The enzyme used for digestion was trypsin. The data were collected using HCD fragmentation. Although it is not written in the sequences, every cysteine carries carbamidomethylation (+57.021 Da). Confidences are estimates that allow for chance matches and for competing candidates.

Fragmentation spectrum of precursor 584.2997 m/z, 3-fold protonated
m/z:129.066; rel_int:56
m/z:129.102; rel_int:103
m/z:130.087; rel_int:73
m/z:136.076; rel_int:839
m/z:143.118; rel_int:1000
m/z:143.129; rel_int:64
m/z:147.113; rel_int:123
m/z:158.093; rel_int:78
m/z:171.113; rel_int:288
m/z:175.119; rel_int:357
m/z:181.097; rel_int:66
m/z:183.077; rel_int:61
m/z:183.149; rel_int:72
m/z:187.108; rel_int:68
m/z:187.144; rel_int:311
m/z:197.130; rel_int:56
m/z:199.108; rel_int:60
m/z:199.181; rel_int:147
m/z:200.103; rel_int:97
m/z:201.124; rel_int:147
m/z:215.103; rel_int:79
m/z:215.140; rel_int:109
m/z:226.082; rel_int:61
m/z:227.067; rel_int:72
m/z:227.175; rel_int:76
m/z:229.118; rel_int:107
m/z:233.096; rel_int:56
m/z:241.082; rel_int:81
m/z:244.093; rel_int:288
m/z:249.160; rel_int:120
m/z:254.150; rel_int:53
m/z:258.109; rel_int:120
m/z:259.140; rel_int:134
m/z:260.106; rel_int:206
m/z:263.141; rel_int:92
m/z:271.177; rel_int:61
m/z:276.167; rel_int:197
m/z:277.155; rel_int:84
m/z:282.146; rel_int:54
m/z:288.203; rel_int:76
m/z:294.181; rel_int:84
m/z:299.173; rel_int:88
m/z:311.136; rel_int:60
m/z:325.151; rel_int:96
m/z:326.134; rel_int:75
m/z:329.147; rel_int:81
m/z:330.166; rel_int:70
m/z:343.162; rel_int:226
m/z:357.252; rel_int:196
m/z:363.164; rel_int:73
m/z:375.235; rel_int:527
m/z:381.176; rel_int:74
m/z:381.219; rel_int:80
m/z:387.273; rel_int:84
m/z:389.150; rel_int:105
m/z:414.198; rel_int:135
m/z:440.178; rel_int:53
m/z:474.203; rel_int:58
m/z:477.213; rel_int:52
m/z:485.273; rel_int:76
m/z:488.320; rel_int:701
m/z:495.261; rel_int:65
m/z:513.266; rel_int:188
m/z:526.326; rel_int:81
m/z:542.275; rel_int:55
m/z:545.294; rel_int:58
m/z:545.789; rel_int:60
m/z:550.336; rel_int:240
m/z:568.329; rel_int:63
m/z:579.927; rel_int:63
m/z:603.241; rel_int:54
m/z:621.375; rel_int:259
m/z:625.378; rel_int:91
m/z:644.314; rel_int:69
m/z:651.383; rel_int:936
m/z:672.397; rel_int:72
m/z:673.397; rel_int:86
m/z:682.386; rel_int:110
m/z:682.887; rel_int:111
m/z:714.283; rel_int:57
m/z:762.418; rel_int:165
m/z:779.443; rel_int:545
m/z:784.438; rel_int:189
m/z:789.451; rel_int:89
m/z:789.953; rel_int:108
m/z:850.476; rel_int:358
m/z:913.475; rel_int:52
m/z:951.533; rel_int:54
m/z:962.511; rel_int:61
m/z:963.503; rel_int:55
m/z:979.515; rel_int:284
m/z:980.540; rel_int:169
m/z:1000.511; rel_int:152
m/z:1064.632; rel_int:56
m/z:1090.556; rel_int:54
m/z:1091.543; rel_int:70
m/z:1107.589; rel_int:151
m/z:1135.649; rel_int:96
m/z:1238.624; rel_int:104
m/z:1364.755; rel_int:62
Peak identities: 175.119 -> y1 +R, 276.167 -> y2 +T, 375.235 -> y3 +V, 488.320 -> y4 +L, 651.383 -> y5 +Y, 779.443 -> y6 +Q, 850.476 -> y7 +A, 979.515 -> y8 +E, 1107.589 -> y9 +Q, 1238.624 -> y10 +M, 171.113 -> b2 +GI, 299.173 -> b3 +Q, 414.198 -> b4 +D, 513.266 -> b5 +V, 644.314 -> b6 +M, 158.093 -> y1-17, 259.140 -> y2-17, 762.418 -> y6-17, 381.219 -> y6-18^2+, 1090.556 -> y9-17, 545.294 -> y9-18^2+, 282.146 -> b3-17, 495.261 -> b5-18, 143.118 -> a2, 271.177 -> a3, 485.273 -> a5, 187.108 -> internal DV-28, 200.103 -> internal AQ, 201.124 -> internal VT, 215.103 -> internal DV, 244.093 -> internal QD, 249.160 -> internal YL-28, 258.109 -> internal QE, 260.106 -> internal MQ, 277.155 -> internal YL, 311.136 -> internal QEA-18, 329.147 -> internal QEA, 343.162 -> internal QDV, 363.164 -> internal AQY, 389.150 -> internal MQE, 474.203 -> internal QDVM, 136.076 -> imm Y
Assignment: GIQDVMQEAQYLVTR (near certain, 99%)
Modifications: none; Calculated monoisotopic mass: 1749.8720 Da; Explained intensity: 64%; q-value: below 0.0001; Observed mass: 1749.877 Da; Order taken from the database: G1-I2